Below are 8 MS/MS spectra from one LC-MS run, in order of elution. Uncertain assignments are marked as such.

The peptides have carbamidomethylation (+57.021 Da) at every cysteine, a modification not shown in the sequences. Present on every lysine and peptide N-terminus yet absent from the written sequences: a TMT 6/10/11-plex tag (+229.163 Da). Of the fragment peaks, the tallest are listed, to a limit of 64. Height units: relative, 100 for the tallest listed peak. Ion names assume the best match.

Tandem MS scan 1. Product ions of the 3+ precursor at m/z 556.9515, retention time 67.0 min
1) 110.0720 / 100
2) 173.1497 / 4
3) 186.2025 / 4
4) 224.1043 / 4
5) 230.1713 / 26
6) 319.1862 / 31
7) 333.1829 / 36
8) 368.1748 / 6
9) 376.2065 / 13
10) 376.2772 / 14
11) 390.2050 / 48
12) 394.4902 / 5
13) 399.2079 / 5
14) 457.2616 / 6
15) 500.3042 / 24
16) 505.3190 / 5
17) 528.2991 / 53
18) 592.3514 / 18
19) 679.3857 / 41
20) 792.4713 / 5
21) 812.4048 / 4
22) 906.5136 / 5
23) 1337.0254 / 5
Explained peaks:
| m/z | ion |
|---|---|
| 376.2772 | y1 +K |
| 505.3190 | y2 +E |
| 592.3514 | y3 +S |
| 679.3857 | y4 +S |
| 792.4713 | y5 +L |
| 906.5136 | y6 +N |
| 457.2616 | b3-H3PO4 |
| 528.2991 | b4-H3PO4 |
| 333.1829 | b5-H3PO4 2+ |
| 390.2050 | b6-H3PO4 2+ |
| 110.0720 | immonium H |
| 230.1713 | cleaved tag |
Proposed peptide: S(ph)ASAHNLSSEK, 65%; alternatively SAS(ph)AHNLSSEK, 35%

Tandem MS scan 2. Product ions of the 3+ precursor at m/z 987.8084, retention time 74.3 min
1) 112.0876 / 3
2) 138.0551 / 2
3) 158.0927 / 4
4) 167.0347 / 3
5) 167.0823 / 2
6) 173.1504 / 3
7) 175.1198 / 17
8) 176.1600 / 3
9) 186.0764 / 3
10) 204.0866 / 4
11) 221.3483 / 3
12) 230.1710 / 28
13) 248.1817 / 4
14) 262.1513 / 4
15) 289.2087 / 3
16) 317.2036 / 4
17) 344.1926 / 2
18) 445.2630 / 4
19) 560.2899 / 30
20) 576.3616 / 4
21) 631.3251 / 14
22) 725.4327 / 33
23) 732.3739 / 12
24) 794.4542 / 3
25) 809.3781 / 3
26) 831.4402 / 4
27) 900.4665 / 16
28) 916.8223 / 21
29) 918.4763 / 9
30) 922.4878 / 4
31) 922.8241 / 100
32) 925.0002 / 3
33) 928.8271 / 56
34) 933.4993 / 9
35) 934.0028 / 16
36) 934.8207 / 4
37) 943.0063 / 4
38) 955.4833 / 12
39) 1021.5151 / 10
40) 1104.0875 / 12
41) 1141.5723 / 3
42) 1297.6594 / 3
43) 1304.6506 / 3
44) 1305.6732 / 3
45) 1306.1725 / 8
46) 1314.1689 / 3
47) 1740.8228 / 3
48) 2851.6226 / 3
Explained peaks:
| m/z | ion |
|---|---|
| 175.1198 | y1 +R |
| 262.1513 | y2 +S |
| 725.4327 | y7 |
| 317.2036 | b1 +S |
| 445.2630 | b2 +Q |
| 560.2899 | b3 +D |
| 631.3251 | b4 +A |
| 732.3739 | b5 +T |
| 831.4402 | b6 +V |
| 158.0927 | y1-NH3 |
| 344.1926 | y3-NH3 |
| 794.4542 | y8-H3PO4 |
| 576.3616 | y9-H3PO4 2+ |
| 933.4993 | y16-H3PO4 2+ |
| 900.4665 | b7-H3PO4 |
| 1141.5723 | b10-H3PO4 |
| 289.2087 | a1 |
| 112.0876 | immonium R-NH3 |
| 230.1710 | cleaved tag |
| 934.0028 | y16-H3PO4 2+ isotope |
Proposed peptide: SQDATVS(ph)PGSEQSEKS(ph)PGPIVSR, 60%; alternatively SQDATVSPGS(ph)EQSEKS(ph)PGPIVSR, 20%; alternatively SQDATVSPGSEQS(ph)EKS(ph)PGPIVSR, 15%

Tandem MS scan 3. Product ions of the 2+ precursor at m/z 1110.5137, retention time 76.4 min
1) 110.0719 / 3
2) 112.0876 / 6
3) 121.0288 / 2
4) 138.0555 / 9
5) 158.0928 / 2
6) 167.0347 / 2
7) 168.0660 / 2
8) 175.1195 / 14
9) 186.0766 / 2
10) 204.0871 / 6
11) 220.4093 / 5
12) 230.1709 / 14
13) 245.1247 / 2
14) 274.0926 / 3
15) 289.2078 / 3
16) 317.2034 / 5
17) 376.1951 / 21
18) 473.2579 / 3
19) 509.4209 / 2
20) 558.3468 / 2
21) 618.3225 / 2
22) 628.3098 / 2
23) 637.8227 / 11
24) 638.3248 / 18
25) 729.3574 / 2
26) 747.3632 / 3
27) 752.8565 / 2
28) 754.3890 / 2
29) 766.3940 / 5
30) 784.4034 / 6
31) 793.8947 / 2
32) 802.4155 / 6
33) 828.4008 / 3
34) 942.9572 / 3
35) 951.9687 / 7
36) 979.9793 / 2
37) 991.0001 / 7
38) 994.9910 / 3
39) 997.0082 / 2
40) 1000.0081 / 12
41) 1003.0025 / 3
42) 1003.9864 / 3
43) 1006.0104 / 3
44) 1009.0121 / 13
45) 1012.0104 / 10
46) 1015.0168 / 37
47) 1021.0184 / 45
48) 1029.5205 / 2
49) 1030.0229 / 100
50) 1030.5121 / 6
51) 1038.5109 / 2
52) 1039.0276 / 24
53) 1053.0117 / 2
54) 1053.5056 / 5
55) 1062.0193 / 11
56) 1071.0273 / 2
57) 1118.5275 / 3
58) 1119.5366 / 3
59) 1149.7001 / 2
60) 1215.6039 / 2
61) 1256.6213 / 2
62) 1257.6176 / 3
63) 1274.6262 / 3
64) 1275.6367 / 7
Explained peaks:
| m/z | ion |
|---|---|
| 175.1195 | y1 +R |
| 376.1951 | y4 +GGS |
| 618.3225 | y6 +LE |
| 747.3632 | y7 +E |
| 1274.6262 | y11 |
| 637.8227 | y11 2+ |
| 317.2034 | b1 +S |
| 158.0928 | y1-NH3 |
| 245.1247 | y2-NH3 |
| 729.3574 | y7-H2O |
| 1256.6213 | y11-H2O |
| 1257.6176 | y11-NH3 |
| 473.2579 | b3-H3PO4 |
| 752.8565 | b11-H3PO4 2+ |
| 289.2078 | a1 |
| 112.0876 | immonium R-NH3 |
| 230.1709 | cleaved tag |
Proposed peptide: SSS(ph)LM(ox)DIREEELEGGSR, 45%; alternatively SS(ph)SLM(ox)DIREEELEGGSR, 40%; alternatively something else, 15%

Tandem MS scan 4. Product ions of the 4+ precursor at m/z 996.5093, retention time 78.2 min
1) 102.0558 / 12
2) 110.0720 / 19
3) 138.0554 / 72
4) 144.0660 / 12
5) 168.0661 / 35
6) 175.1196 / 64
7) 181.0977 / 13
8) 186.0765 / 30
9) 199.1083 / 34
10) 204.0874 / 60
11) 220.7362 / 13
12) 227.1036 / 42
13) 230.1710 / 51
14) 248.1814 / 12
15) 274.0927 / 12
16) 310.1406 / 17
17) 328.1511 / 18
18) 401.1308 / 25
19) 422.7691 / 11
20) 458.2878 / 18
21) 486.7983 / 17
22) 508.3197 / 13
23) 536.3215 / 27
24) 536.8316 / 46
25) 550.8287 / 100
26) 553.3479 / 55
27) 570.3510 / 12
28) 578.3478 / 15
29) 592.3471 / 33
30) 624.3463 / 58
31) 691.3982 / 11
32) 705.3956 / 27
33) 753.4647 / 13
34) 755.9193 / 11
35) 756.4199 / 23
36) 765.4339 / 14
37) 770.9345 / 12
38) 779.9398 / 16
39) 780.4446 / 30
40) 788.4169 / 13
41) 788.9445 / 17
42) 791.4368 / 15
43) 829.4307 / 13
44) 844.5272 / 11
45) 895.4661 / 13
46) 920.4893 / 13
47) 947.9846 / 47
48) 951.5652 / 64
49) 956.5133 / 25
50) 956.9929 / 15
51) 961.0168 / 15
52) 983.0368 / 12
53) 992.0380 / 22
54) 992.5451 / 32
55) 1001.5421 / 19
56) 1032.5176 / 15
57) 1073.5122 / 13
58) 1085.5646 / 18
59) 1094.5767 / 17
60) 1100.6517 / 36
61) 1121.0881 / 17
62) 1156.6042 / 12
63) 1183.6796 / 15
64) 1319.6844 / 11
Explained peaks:
| m/z | ion |
|---|---|
| 175.1196 | y1 +R |
| 553.3479 | y5 |
| 753.4647 | y7 +SL |
| 951.5652 | y9 +PT |
| 844.5272 | b3 +KEQ |
| 422.7691 | b3 2+ |
| 458.2878 | b4 2+ +A |
| 486.7983 | b5 2+ +G |
| 1100.6517 | b6 +Q |
| 550.8287 | b6 2+ |
| 624.3463 | b7 2+ +M(ox) |
| 536.3215 | y5-NH3 |
| 779.9398 | y15-H3PO4 2+ |
| 992.0380 | y19-H3PO4 2+ |
| 1032.5176 | y19-NH3 2+ |
| 1319.6844 | y26-H3PO4 2+ |
| 1183.6796 | b7-CH4SO |
| 310.1406 | int(PET-H2O) |
| 328.1511 | int(PET) |
| 102.0558 | immonium E |
| 230.1710 | cleaved tag |
| 992.5451 | y19-H3PO4 2+ isotope |
Proposed peptide: KEQAGQM(ox)PETAAGEPTPEPPRTSS(ph)PTSLPPLAR, 60%; alternatively KEQAGQM(ox)PETAAGEPT(ph)PEPPRTSSPTSLPPLAR, 10%; alternatively KEQAGQM(ox)PETAAGEPTPEPPRTS(ph)SPTSLPPLAR, 10%; alternatively something else, 20%

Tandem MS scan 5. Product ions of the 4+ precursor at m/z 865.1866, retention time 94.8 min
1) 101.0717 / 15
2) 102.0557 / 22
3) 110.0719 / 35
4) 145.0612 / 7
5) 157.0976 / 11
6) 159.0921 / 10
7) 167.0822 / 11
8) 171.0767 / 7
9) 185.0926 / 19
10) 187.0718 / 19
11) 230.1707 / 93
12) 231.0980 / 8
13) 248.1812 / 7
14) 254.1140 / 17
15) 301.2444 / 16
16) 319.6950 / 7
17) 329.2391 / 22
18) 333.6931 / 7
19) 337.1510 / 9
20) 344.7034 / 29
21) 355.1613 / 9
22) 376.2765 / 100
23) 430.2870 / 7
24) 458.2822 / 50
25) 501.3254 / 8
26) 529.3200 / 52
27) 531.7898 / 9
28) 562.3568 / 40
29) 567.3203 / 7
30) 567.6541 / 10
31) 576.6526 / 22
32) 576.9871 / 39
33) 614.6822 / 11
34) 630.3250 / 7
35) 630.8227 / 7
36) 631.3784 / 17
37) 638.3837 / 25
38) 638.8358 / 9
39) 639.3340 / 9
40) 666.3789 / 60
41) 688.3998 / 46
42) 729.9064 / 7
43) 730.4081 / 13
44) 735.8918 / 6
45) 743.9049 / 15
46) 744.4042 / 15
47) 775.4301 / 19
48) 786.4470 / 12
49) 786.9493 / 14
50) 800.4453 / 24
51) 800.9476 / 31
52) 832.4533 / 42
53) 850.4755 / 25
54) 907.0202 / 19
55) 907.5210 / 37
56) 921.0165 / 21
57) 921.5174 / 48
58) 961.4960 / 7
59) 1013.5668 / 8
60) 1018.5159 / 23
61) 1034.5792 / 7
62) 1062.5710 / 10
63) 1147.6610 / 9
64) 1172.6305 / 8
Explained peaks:
| m/z | ion |
|---|---|
| 376.2765 | y1 +K |
| 562.3568 | y2 +W |
| 329.2391 | b1 +V |
| 458.2822 | b2 +E |
| 529.3200 | b3 +A |
| 666.3789 | b4 +H |
| 333.6931 | b4 2+ |
| 638.8358 | b9 2+ |
| 743.9049 | b11 2+ +PI |
| 800.4453 | b12 2+ +I |
| 576.6526 | b13 3+ +Q |
| 921.0165 | b14 2+ +I |
| 631.3784 | y3-H3PO4 |
| 688.3998 | y4-H3PO4 |
| 344.7034 | y4-H3PO4 2+ |
| 775.4301 | y5-H3PO4 |
| 832.4533 | y6-H3PO4 |
| 961.4960 | y7-H3PO4 |
| 1018.5159 | y8-H3PO4 |
| 630.3250 | b9-NH3 2+ |
| 301.2444 | a1 |
| 430.2870 | a2 |
| 501.3254 | a3 |
| 638.3837 | a4 |
| 145.0612 | int(GS) |
| 157.0976 | int(PS-CO) |
| 167.0822 | int(PS-H2O) |
| 185.0926 | int(PS) |
| 187.0718 | int(EG) |
| 231.0980 | int(TE) |
| 101.0717 | immonium Q |
| 102.0557 | immonium E |
| 110.0719 | immonium H |
| 159.0921 | immonium W |
| 230.1707 | cleaved tag |
| 576.9871 | b13 3+ isotope |
| 630.8227 | b9-NH3 2+ isotope |
| 639.3340 | b9 2+ isotope |
| 744.4042 | b11 2+ isotope |
| 800.9476 | b12 2+ isotope |
Proposed peptide: VEAHPENNRPIIQIPSSTEGEGSGS(ph)WK, 99%
Backbone bonds with an ion: 11 of 26 | Residues whose order the peaks leave open: P5-R9, P10-I11, P15-S25

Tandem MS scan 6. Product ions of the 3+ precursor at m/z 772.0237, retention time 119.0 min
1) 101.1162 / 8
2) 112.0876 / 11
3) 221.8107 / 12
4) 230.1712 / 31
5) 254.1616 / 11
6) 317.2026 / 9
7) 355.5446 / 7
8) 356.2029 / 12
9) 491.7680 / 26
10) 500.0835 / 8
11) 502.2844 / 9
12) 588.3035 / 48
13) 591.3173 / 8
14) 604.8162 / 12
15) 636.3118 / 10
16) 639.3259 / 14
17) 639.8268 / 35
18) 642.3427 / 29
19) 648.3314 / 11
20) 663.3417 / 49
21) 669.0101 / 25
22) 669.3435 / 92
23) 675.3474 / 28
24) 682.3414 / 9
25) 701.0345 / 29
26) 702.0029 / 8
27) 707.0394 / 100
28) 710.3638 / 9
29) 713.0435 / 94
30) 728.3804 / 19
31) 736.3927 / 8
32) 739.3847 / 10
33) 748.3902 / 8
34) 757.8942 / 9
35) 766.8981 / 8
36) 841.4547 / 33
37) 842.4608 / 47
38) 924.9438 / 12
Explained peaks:
| m/z | ion |
|---|---|
| 588.3035 | y5 |
| 841.4547 | y7 +PR |
| 317.2026 | b1 +S |
| 502.2844 | b3 +GQ |
| 642.3427 | b5-H3PO4 |
| 739.3847 | b6-H3PO4 |
| 491.7680 | b8-H3PO4 2+ |
| 604.8162 | b10-H3PO4 2+ |
| 112.0876 | immonium R-NH3 |
| 230.1712 | cleaved tag |
Proposed peptide: SGQAS(ph)PSRPES(ph)PRPPFDL, 85%; alternatively SGQASPS(ph)RPES(ph)PRPPFDL, 5%
Backbone bonds with an ion: 4 of 17 | Residues whose order the peaks leave open: G2-Q3, A4-S11, P12-R13, P14-L18

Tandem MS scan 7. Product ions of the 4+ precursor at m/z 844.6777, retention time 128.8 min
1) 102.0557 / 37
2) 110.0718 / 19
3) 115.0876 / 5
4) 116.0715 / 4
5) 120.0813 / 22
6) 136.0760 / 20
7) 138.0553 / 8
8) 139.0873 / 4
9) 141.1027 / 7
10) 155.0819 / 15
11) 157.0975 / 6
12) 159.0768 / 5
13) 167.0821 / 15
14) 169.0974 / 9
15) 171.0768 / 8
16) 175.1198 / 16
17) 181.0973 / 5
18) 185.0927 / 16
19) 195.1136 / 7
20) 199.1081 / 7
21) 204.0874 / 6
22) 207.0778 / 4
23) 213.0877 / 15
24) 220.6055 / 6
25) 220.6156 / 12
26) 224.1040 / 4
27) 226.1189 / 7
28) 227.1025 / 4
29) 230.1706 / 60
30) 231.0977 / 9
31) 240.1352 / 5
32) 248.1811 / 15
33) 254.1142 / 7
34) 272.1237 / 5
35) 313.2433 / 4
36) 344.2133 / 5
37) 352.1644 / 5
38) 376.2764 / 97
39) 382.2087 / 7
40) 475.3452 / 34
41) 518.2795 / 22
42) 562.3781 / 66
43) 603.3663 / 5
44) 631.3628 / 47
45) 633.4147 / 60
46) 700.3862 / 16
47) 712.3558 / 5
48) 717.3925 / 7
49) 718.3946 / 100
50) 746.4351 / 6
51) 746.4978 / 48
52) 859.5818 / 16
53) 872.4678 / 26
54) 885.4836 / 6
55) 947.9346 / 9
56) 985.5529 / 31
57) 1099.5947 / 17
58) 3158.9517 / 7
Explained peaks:
| m/z | ion |
|---|---|
| 376.2764 | y1 +K |
| 475.3452 | y2 +V |
| 562.3781 | y3 +S |
| 633.4147 | y4 +A |
| 746.4978 | y5 +L |
| 859.5818 | y6 +I |
| 344.2133 | b1 +N |
| 518.2795 | b3 +SS |
| 631.3628 | b4 +L |
| 718.3946 | b5 +S |
| 872.4678 | b7 +PG |
| 985.5529 | b8 +L |
| 1099.5947 | b9 +N |
| 700.3862 | b5-H2O |
| 603.3663 | a4 |
| 155.0819 | int(PG) |
| 157.0975 | int(SP-CO) |
| 159.0768 | int(SA) |
| 167.0821 | int(SP-H2O) |
| 185.0927 | int(SP) |
| 213.0877 | int(ET-H2O) |
| 231.0977 | int(ET) |
| 382.2087 | int(PGLN) |
| 102.0557 | immonium E |
| 230.1706 | cleaved tag |
Proposed peptide: NSSLSPGLNTS(ph)NGDGSETETTSAILASVK, 20%; alternatively NSSLSPGLNTSNGDGS(ph)ETETTSAILASVK, 15%; alternatively NSSLSPGLNTSNGDGSETETTS(ph)AILASVK, 15%; alternatively NSSLSPGLNTSNGDGSETET(ph)TSAILASVK, 10%; alternatively something else, 40%

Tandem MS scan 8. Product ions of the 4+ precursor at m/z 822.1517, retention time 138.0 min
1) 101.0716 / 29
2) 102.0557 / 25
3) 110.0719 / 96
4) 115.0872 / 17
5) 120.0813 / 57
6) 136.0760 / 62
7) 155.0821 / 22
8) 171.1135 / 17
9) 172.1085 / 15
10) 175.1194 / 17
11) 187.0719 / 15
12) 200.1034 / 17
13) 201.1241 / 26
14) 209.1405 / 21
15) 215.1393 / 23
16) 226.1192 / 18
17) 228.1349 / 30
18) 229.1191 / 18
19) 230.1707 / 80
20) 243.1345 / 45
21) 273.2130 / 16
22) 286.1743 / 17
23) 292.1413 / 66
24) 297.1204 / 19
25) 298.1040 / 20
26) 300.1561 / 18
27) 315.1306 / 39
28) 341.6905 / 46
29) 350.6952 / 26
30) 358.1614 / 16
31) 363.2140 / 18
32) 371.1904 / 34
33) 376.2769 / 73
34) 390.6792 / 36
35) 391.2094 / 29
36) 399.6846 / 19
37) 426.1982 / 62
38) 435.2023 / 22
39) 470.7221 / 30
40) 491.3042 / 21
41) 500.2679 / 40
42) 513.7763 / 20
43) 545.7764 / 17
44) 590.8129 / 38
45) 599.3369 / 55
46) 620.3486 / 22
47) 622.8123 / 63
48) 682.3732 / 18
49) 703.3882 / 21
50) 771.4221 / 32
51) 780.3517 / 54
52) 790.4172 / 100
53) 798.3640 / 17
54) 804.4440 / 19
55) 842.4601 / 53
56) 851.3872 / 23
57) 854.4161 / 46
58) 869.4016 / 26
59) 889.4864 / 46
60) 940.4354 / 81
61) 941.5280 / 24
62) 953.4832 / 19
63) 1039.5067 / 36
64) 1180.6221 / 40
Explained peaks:
| m/z | ion |
|---|---|
| 376.2769 | y1 +K |
| 491.3042 | y2 +D |
| 620.3486 | y3 +E |
| 854.4161 | y5 +SM(ox) |
| 953.4832 | y6 +V |
| 545.7764 | y7 2+ +H |
| 622.8123 | y9 2+ +PG |
| 798.3640 | b5 |
| 869.4016 | b6 +A |
| 940.4354 | b7 +A |
| 1039.5067 | b8 +V |
| 703.3882 | y4-CH4SO |
| 790.4172 | y5-CH4SO |
| 889.4864 | y6-CH4SO |
| 513.7763 | y7-CH4SO 2+ |
| 1180.6221 | y9-CH4SO |
| 590.8129 | y9-CH4SO 2+ |
| 500.2679 | b3-H3PO4 |
| 599.3369 | b4-H3PO4 |
| 780.3517 | b5-H2O |
| 771.4221 | b6-H3PO4 |
| 851.3872 | b6-H2O |
| 842.4601 | b7-H3PO4 |
| 941.5280 | b8-H3PO4 |
| 292.1413 | int(PGH) |
| 300.1561 | int(ADL) |
| 315.1306 | int(QAD) |
| 358.1614 | int(DLE) |
| 391.2094 | int(PGHV) |
| 101.0716 | immonium Q |
| 102.0557 | immonium E |
| 110.0719 | immonium H |
| 120.0813 | immonium F |
| 230.1707 | cleaved tag |
Proposed peptide: SNS(ph)VTAAVQADLELEGFPGHVSM(ox)EDK, 85%; alternatively S(ph)NSVTAAVQADLELEGFPGHVSM(ox)EDK, 15%
Backbone bonds with an ion: 11 of 25 | Residues whose order the peaks leave open: S1-T5, Q9-F17, P18-G19, S22-M23

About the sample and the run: Taxon: Mus musculus. The proteins were cleaved with trypsin. MS2 fragmentation method: HCD.